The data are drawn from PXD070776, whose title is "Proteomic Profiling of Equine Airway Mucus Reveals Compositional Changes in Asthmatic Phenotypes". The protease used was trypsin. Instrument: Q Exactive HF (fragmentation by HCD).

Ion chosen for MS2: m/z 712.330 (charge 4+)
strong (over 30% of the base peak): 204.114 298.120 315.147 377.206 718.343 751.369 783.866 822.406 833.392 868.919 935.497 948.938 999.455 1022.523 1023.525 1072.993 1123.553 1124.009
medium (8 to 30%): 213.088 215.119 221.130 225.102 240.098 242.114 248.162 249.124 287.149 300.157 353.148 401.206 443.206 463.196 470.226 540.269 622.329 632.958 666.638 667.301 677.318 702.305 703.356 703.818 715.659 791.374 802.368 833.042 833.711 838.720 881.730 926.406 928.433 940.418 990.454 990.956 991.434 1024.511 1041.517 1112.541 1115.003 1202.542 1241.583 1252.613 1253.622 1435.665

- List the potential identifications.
  WQQGTTFTC[Carbamidomethyl]AVMH[Carbamidomethyl]EALHNHYTEK
Confidence: 0.85

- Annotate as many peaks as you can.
  221.130 (int. TF-28), 249.124 (int. TF), 287.149 (a2), 298.120 (b2-17), 315.147 (b2), 377.206 (y3), 443.206 (b3), 540.269 (y4), 632.958 (y15^3), 666.638 (y16^3), 677.318 (y5), 715.659 (y17^3), 718.343 (y11^2), 783.866 (y12^2), 791.374 (y6), 833.392 (y13^2), 868.919 (y14^2), 928.433 (y7), 940.418 (y15-17^2), 948.938 (y15^2), 990.454 (y16-18^2), 990.956 (y16-17^2), 999.455 (y16^2), 1041.517 (y8), 1072.993 (y17^2), 1112.541 (y9), 1115.003 (y18-17^2), 1202.542 (y20^2), 1241.583 (y10), 1435.665 (y11)

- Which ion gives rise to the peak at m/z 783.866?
  The peak at m/z 783.866 comes from y12^2, that is, the last 12 residues (MHEALHNHYTEK), charge 2+.